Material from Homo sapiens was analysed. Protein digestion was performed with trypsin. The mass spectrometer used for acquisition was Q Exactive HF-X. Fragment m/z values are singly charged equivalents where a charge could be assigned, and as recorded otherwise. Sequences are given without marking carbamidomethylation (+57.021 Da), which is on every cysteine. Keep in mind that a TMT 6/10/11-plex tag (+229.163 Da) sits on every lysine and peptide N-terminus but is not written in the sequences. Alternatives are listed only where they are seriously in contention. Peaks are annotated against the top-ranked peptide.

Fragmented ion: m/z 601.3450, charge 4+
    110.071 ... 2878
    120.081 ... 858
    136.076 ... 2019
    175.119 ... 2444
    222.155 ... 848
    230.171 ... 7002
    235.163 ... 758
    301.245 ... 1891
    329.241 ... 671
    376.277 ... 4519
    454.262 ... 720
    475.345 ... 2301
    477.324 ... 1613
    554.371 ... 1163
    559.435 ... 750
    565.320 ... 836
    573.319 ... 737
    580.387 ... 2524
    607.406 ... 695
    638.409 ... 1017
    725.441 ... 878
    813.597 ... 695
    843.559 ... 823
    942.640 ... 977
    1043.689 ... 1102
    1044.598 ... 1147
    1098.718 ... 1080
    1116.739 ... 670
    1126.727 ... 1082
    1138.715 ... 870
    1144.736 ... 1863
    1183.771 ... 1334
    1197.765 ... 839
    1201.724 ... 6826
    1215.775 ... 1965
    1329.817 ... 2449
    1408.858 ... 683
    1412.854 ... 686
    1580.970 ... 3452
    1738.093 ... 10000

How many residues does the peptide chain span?
Number of residues: 15.

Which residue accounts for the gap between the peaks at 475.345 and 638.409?
Gap 163.064: tyrosine (Y), residue mass 163.063.

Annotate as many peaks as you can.
y1 (376.277); y2 (475.345); y3 (638.409); y4 (725.441); b3 (813.597); b4 (942.640); b5 (1043.689); b6 (1144.736); b7 (1215.775); b8 (1329.817); b6-18 (1126.727); b7-18 (1197.765); b9-64 (1412.854); a1 (559.435); a6 (1116.739); Y immonium (136.076); intact tag (230.171)

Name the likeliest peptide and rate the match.
KLIETTANM[Oxidation]NSSYVK
Reliability: high

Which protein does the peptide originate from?
Transcriptional regulator ATRX (ATRX, P46100), residues 358 to 372.

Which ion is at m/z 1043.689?
The signal at m/z 1043.689 is annotated b5: the first 5 residues (KLIET), charge 1+.